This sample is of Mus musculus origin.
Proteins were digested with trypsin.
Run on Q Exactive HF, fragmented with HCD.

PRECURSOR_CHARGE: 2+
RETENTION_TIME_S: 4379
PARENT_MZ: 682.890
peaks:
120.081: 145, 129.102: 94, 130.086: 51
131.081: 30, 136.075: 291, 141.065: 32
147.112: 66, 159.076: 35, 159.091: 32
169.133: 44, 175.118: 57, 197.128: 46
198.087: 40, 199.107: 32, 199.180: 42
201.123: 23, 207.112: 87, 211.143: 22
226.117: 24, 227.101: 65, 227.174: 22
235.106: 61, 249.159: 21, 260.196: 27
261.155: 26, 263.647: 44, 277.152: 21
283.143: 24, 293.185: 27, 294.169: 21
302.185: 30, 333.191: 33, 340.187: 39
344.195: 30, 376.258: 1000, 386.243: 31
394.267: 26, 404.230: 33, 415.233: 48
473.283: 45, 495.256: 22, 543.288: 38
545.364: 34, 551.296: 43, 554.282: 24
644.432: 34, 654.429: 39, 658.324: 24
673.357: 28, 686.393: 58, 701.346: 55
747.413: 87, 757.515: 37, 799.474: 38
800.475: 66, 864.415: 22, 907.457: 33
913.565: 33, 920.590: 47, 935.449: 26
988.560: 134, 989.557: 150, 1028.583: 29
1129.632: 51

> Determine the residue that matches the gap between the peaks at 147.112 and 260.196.
The residue mass of leucine or isoleucine (L/I) is 113.084, which matches the gap of 113.084.

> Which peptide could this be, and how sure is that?
1. GTGTQYLVTALIK [99%]

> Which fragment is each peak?
129.102: y1-H2O
130.086: y1-NH3
131.081: a2
136.075: imm(Y)
141.065: b2-H2O
147.112: y1
159.076: b2
198.087: b3-H2O
260.196: y2
545.364: y5
644.432: y6
757.515: y7

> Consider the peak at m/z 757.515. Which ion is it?
m/z 757.515 corresponds to y7, i.e. the last 7 residues (LVTALIK), charge 1+.

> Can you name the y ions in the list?
y1, y2, y5, y6 and y7.

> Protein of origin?
Chromosome transmission fidelity protein 8 homolog (Chtf8, P0CG15), residues 89 to 101.